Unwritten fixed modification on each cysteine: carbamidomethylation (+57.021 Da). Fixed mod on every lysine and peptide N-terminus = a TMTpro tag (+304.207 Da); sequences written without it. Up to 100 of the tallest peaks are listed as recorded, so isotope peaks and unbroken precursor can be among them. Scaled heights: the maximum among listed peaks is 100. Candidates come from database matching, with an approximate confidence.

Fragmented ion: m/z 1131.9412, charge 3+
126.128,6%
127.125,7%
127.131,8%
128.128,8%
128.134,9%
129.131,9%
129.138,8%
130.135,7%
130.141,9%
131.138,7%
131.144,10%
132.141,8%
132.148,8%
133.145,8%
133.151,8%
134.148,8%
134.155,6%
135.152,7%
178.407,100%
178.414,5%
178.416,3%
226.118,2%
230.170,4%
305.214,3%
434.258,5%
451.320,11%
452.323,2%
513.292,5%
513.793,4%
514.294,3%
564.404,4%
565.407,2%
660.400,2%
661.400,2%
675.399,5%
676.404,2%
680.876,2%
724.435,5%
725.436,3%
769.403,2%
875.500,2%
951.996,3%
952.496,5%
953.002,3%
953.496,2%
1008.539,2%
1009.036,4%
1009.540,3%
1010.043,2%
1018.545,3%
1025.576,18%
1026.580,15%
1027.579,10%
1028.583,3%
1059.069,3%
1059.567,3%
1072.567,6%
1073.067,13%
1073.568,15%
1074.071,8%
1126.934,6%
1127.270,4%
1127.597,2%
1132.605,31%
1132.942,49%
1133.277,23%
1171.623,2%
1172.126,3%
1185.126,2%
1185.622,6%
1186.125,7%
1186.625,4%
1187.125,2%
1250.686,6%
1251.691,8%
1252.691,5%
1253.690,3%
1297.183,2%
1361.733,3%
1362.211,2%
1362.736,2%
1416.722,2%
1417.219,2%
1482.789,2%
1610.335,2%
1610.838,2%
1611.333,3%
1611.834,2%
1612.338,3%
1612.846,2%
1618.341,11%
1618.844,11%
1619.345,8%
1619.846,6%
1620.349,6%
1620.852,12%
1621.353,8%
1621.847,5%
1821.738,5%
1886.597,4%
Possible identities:
  ELQQAQTTRPESTQIQPQPGFCIK: 99%
Modified residues: only the fixed ones
Formula: C135[13C]14H243N37[15N]4O46S
Explained intensity: 48%
Bond coverage: 10 of 23
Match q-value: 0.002
Source protein: PIH1 domain-containing protein 1 (PIH1D1, Q9NWS0)
Residues: 34-57
Measured neutral mass: 3392.802 Da
Order not fixed by the main ion series: L2-Q3, Q4-R9, P10-Q14, P17-Q18, P19-F21
Peaks accounted for: reporter (126.13) | reporter (127.13) | reporter (127.13) | reporter (128.13) | reporter (128.13) | reporter (129.13) | reporter (129.14) | reporter (130.14) | reporter (130.14) | reporter (131.14) | reporter (131.14) | reporter (132.14) | reporter (132.15) | reporter (133.15) | reporter (133.15) | reporter (134.15) | reporter (134.16) | reporter (135.15) | whole tag (305.21) | b1 (434.26) | y1 (451.32) | y1 M+1 (452.32) | y6 2+ (513.29) | y6 2+ M+1 (513.79) | y6 2+ M+2 (514.29) | y2 (564.40) | y2 M+1 (565.41) | b3 (675.40) | b3 M+1 (676.40) | b9 2+ (680.88) | y3 (724.44) | y3 M+1 (725.44) | b14 2+ (952.00) | b14 2+ M+1 (952.50) | b14 2+ M+2 (953.00) | b14 2+ M+3 (953.50) | b15 2+ (1008.54) | b15 2+ M+1 (1009.04) | b15 2+ M+2 (1009.54) | b15 2+ M+3 (1010.04) | y6 (1025.58) | y6 M+1 (1026.58) | y6 M+2 (1027.58) | y6 M+3 (1028.58) | b16 2+ (1072.57) | b16 2+ M+1 (1073.07) | b16 2+ M+2 (1073.57) | b16 2+ M+3 (1074.07) | b18 2+ (1185.13) | y8 (1250.69) | y8 M+1 (1251.69) | y8 M+2 (1252.69) | y8 M+3 (1253.69) | y9-NH3 (1361.73) | y9-NH3 M+1 (1362.74)

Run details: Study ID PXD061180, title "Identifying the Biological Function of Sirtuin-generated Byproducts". Sample: Homo sapiens. The sample: strain: HCT116; material: cell lysate; extract: soluble fraction after 48-58 °C heat gradient; multiplexed treatments: water control, O-acetyl-ADP-ribose, ADP-ribose, nicotinamide, NAD, AMP (1 mM each). Digestion was done with trypsin. MS2 spectra: HCD, acquired on Orbitrap Fusion Lumos.